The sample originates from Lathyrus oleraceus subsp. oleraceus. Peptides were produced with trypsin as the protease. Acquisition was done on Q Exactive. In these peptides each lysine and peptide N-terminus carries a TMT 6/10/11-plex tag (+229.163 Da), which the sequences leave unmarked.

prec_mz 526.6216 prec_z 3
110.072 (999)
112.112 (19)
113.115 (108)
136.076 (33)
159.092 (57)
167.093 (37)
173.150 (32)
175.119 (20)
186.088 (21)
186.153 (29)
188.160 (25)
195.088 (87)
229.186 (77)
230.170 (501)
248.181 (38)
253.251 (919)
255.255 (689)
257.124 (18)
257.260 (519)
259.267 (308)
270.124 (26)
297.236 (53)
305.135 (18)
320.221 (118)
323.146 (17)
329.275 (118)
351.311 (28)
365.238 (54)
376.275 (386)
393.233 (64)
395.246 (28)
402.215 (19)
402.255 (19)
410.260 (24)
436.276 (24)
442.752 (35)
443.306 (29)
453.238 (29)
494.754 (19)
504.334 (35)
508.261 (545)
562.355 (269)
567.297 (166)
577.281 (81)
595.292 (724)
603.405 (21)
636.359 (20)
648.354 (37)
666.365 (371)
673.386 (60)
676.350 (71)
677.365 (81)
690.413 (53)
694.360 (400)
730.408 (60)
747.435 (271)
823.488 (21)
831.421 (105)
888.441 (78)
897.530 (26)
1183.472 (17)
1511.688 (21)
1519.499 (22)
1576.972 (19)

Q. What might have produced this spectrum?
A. YDSVHGQWK
Confidence: almost certain

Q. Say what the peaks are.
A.
110.072,Imm-H
136.076,Imm-Y
159.092,Imm-W
167.093,internal-HG-CO
186.088,internal-GQ
195.088,internal-HG
230.170,whole tag
323.146,internal-HGQ
365.238,a1+
376.275,y1+
393.233,b1+
442.752,y5++
508.261,b2+
562.355,y2+
567.297,a3+
577.281,b3-H2O+
595.292,b3+
666.365,a4+
673.386,y3-NH3+
676.350,b4-H2O+
690.413,y3+
694.360,b4+
730.408,y4-NH3+
747.435,y4+
831.421,b5+
888.441,b6+

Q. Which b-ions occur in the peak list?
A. b1, b2, b3, b4, b5 and b6.

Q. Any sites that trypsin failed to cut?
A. Missed cleavages: none.

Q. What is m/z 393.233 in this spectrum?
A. What appears at m/z 393.233 is b1+, namely the first residue (Y), charge 1+.

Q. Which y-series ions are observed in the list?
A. y1, y2, y3, y4 and y5.